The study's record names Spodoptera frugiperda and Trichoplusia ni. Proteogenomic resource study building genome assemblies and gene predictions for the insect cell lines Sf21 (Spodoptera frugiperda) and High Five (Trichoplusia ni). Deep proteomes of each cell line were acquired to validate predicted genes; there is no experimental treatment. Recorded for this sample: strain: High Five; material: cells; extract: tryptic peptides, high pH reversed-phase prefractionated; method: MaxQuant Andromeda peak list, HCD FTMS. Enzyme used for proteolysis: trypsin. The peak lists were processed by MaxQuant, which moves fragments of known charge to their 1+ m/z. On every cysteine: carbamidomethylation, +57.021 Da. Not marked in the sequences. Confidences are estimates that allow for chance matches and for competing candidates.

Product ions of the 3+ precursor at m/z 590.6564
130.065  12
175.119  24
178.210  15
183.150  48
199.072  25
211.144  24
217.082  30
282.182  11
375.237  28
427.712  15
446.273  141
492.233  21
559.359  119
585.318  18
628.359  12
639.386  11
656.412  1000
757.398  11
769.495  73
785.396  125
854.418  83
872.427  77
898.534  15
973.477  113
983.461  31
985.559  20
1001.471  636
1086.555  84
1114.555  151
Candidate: LREWAESELPLASIR
Estimated confidence: confident
Modifications: none
Molecular formula: C79H128N22O24
Share of listed intensity explained: 99%
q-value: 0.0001
Source protein: Dynamin-like GTPase OPA1, mitochondrial (LOC113505491, A0A7E5WU03)
Position in protein: 658-672
Organism: Trichoplusia ni
Neutral mass: 1768.947 Da
Order taken from the database: L1-W4, A5-E6, S13-I14
Fragment matches:
130.065  12 [n/a]
175.119  24 [y1]
178.210  15 [n/a]
183.150  48 [int. LP-CO]
199.072  25 [int. ES-H2O]
211.144  24 [int. LP]
217.082  30 [int. ES]
282.182  11 [int. PLA]
375.237  28 [y3]
427.712  15 [b7-H2O²⁺]
446.273  141 [y4]
492.233  21 [b8-H2O²⁺]
559.359  119 [y5]
585.318  18 [b4]
628.359  12 [n/a]
639.386  11 [y6-NH3]
656.412  1000 [y6]
757.398  11 [a6]
769.495  73 [y7]
785.396  125 [b6]
854.418  83 [b7-H2O]
872.427  77 [b7]
898.534  15 [y8]
973.477  113 [a8]
983.461  31 [b8-H2O]
985.559  20 [y9]
1001.471  636 [b8]
1086.555  84 [a9]
1114.555  151 [b9]